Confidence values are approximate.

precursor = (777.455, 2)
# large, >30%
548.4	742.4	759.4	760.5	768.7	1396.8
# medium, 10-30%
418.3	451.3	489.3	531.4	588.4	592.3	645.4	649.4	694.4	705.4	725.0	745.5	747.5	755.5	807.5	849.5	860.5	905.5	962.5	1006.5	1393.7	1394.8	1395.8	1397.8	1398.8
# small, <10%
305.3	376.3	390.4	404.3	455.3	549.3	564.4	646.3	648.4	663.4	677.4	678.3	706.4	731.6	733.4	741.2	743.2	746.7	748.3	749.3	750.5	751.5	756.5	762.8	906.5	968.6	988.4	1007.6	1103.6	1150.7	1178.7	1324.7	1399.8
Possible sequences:
* (+304.21)-ASELAETPK(+304.21) (99%)
Formula: C56[13C]14H118N12[15N]4O22; Explained intensity: 31%; Bonds covered: 6 of 8; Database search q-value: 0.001; Protein: Speckle targeted PIP5K1A-regulated poly(A) polymerase (TUT1, Q9H6E5); Protein's organism: Homo sapiens; Residues whose order the peaks leave open: S2-E3, A5-E6
Fragment matches: 376.3 -> b_1+; 451.3 -> y_1+; 531.4 -> y_2-NH3+; 548.4 -> y_2+; 549.3 -> y_2+ iso1; 564.4 -> a_3+; 592.3 -> b_3+; 649.4 -> y_3+; 677.4 -> a_4+; 705.4 -> b_4+; 706.4 -> b_4+ iso1; 768.7 -> precursor-H2O++; 849.5 -> y_5+; 905.5 -> b_6+; 906.5 -> b_6+ iso1; 962.5 -> y_6+; 988.4 -> b_7-H2O+; 1006.5 -> b_7+; 1007.6 -> b_7+ iso1; 1103.6 -> b_8+; 1178.7 -> y_8+

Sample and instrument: Species sampled: Homo sapiens. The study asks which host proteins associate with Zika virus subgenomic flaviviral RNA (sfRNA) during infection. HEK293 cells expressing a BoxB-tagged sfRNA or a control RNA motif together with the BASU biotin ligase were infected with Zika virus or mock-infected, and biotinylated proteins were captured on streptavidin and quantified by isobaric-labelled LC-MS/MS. The sample: strain: HEK293; material: streptavidin pulldown of cell lysate; extract: biotinylated proteins (BASU proximity labelling, streptavidin enrichment); mixed conditions: ZIKV sfRNA-BoxB or control RNA motif, Zika virus or mock infection. Protein cleavage by trypsin. Spectra from Q Exactive HF, fragmentation method CID. Fragments were measured at unit resolution, so match them within 0.5 m/z.